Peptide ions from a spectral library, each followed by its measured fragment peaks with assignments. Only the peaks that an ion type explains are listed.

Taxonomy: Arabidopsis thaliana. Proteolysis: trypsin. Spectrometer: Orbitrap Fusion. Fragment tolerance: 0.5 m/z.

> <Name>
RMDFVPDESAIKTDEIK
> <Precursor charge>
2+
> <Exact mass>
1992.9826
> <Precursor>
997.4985
mass         int (%)      ion
======================================
649.4        100          b5
1261.6       89           b11
403.2        84           b3
1148.6       76           b10
1262.6       69           b11 isotope
861.4        60           b7
1133.6       45           y10
1389.6       44           b12
862.4        40           b7 isotope
733.4        30           y6
504.4        30           y4
1390.8       28           b12 isotope
129.0        27           y1-H2O or a1
Match probability: 99%

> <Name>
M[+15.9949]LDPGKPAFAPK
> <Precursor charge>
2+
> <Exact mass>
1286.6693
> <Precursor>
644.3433
mass         int (%)      ion
======================================
912.5        100          y9
456.9        69           y9++
261.0        54           b2
913.6        54           y9 isotope
630.3        52           y6
233.1        45           a2
244.2        41           y2
1027.5       23           y10
376.2        23           b3
631.2        17           y6 isotope
129.0        16           y1-H2O
226.2        14           y2-H2O
147.2        13           y1
815.5        10           y8
Match probability: 99%